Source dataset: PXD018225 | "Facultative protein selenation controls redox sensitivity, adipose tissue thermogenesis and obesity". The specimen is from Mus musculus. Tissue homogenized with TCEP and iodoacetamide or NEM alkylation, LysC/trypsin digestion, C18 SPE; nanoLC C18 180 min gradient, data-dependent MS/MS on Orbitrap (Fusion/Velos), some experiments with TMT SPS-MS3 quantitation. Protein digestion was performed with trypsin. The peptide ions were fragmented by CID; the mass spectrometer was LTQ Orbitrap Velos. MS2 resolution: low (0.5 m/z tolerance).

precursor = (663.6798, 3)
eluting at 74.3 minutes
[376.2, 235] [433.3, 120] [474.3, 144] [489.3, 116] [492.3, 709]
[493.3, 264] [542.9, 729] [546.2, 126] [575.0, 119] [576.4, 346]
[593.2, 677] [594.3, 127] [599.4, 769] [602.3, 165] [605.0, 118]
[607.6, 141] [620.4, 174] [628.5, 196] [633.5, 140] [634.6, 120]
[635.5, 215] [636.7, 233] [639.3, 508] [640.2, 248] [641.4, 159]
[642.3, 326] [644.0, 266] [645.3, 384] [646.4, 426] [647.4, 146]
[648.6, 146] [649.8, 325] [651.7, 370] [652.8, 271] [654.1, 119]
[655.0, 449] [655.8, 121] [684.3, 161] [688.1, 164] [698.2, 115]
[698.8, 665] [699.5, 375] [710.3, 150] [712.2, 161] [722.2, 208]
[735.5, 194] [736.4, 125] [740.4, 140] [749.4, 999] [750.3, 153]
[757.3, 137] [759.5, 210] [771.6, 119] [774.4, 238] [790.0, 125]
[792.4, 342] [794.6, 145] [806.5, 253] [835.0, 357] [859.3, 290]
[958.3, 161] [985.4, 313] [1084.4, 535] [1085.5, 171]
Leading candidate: [TMT6plex]-LMPGC[Nethylmaleimide]EVIQATPYGR
Reliability: 99%
Modified residues: a TMT 6/10/11-plex tag on the N-terminus and N-ethylmaleimide on C5
Molecular formula: C85[13C]4H142N21[15N]O25S2
Theoretical neutral mass: 1988.0062 Da
Precursor mass error: +5.7 ppm
Matched intensity: 38%
Bond coverage: 7 of 14
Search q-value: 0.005
Organism: Mus musculus
Fragment annotation:
[376.2, 235](?) [433.3, 120](?) [474.3, 144](b2) [489.3, 116](?) [492.3, 709](y4)
[493.3, 264](y4 M+1) [542.9, 729](b7²⁺) [546.2, 126](?) [575.0, 119](?) [576.4, 346](?)
[593.2, 677](y5) [594.3, 127](y5 M+1) [599.4, 769](b8²⁺) [602.3, 165](?) [605.0, 118](?)
[607.6, 141](?) [620.4, 174](?) [628.5, 196](b4) [633.5, 140](?) [634.6, 120](?)
[635.5, 215](?) [636.7, 233](?) [639.3, 508](?) [640.2, 248](?) [641.4, 159](?)
[642.3, 326](?) [644.0, 266](?) [645.3, 384](?) [646.4, 426](?) [647.4, 146](?)
[648.6, 146](?) [649.8, 325](?) [651.7, 370](?) [652.8, 271](?) [654.1, 119](?)
[655.0, 449](?) [655.8, 121](?) [684.3, 161](?) [688.1, 164](?) [698.2, 115](?)
[698.8, 665](b10²⁺) [699.5, 375](?) [710.3, 150](?) [712.2, 161](?) [722.2, 208](?)
[735.5, 194](?) [736.4, 125](?) [740.4, 140](?) [749.4, 999](b11²⁺) [750.3, 153](?)
[757.3, 137](?) [759.5, 210](?) [771.6, 119](?) [774.4, 238](?) [790.0, 125](?)
[792.4, 342](y7) [794.6, 145](?) [806.5, 253](?) [835.0, 357](?) [859.3, 290](?)
[958.3, 161](?) [985.4, 313](b6) [1084.4, 535](b7) [1085.5, 171](b7 M+1)